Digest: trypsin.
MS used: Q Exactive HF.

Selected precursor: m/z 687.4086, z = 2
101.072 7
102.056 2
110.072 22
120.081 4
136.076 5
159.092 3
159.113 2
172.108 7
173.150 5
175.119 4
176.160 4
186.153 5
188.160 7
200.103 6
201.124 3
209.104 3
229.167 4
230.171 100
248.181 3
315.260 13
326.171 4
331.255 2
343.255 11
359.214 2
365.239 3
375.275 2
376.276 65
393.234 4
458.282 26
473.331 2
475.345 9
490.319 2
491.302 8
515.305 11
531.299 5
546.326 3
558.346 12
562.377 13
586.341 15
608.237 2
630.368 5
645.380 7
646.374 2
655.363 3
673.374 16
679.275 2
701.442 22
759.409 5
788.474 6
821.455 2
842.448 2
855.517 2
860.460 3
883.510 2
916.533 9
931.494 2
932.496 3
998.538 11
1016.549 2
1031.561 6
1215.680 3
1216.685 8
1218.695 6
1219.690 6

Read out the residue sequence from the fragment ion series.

A precursor at m/z 687.4086 with charge 2+ means a neutral mass of 1372.803 Da.

Take water plus a proton (19.018) as the start and read the y series from the C-terminus:
y1 376.276: +357.258 = K(+229.16)
y2 491.302: +115.026 = D
y4 701.442: +210.140 = perhaps L/I + P (order unknown)
y5 788.474: +87.032 = S
y ion 916.533: +128.059 = perhaps Q, or A + G (order unknown)
y ion 1031.561: +115.028 = D
From the last y ion to the whole peptide (MH+): 342.25 = L/I with the terminal +229.16

b series | from N-terminus | start H+ (1.007):
b1 343.255: +342.248 = L/I with the terminal +229.16
b2 458.282: +115.027 = D
b3 515.305: +57.023 = G
b4 586.341: +71.036 = A
b5 673.374: +87.033 = S
b7 883.510: +210.136 = perhaps L/I + P (order unknown)
b8 998.538: +115.028 = D
Remaining mass between the last b ion and MH+ - H2O: 357.26 = K(+229.16)

These singly charged ions give only part of the sequence: [+229.1629]-LDGAS[210.136]DK[+229.1629]. Read L as L or I.

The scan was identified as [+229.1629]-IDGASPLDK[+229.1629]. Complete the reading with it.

- PL: calculated 210.137, observed 210.136
Total: 1372.797 Da calculated, 1372.803 Da from the precursor.

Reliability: confident
Labelled peaks: 230.171 = whole tag, 315.260 = a1, 326.171 = internal PLD, 343.255 = b1, 376.276 = y1, 458.282 = b2, 491.302 = y2, 515.305 = b3, 558.346 = a4, 586.341 = b4, 645.380 = a5, 655.363 = b5-18, 673.374 = b5, 701.442 = y4, 788.474 = y5, 855.517 = a7, 883.510 = b7, 916.533 = y7, 998.538 = b8, 1031.561 = y8